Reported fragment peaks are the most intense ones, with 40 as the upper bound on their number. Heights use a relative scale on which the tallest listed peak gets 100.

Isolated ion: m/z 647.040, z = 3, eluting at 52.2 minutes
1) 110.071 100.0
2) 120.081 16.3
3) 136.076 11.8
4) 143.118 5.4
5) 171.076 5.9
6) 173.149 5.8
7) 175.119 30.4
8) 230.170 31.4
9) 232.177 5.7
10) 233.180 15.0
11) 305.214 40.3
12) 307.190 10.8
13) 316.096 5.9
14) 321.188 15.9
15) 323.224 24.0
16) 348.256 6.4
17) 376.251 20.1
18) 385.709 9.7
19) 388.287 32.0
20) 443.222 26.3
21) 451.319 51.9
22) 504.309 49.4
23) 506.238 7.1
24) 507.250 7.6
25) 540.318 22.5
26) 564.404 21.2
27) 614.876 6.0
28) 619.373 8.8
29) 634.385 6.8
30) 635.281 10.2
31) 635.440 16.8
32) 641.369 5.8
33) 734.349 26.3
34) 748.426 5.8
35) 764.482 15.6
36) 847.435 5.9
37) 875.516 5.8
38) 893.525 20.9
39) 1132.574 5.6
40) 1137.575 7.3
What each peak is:
y1: 451.319
y2: 564.404
y3: 635.440
y4: 764.482
y5: 893.525
b3: 634.385
b4: 748.426
y5-18: 875.516
precursor-17^3: 641.369
intact tag: 305.214
Candidate: NSK(tmtpro)NQGIEEALK(tmtpro)
How sure: 99%
Other candidates: none in contention
Modifications: a TMTpro tag on K3 and a TMTpro tag on K12 | Monoisotopic mass: 1938.1031 Da | Share of listed intensity explained: 26% | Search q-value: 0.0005 | Precursor neutral mass: 1938.098 Da

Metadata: Sample origin: Homo sapiens. The protease used was trypsin. Acquisition: HCD on Orbitrap Exploris 480.